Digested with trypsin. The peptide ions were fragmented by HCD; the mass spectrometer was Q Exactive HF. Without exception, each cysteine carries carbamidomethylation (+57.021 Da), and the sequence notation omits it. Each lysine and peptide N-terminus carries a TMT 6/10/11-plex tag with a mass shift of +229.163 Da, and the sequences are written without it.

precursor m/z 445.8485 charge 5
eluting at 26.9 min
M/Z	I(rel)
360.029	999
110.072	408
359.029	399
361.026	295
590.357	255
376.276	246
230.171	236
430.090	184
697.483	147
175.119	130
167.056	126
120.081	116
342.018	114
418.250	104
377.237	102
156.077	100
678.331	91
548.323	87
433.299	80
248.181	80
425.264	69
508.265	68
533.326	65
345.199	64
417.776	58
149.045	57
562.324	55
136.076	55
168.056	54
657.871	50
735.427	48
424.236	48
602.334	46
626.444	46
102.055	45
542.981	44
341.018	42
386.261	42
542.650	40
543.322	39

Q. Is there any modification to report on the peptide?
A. The answer is no.

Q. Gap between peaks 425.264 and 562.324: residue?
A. Subtraction gives 137.060, which matches the residue mass of histidine (H) (137.059).

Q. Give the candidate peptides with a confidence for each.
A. FVGGIKEDTEEHHLR
Reliability: 99%
Also possible: none in contention

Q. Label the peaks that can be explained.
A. 102.06 imm E; 110.07 imm H; 120.08 imm F; 175.12 y1; 230.17 cleaved tag; 377.24 b1; 425.26 y3; 508.27 y10(3+); 533.33 b3; 562.32 y4; 590.36 b4; 602.33 internal KED

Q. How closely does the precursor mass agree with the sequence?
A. The mass error is +2.5 ppm, as the calculated m/z is 445.8474.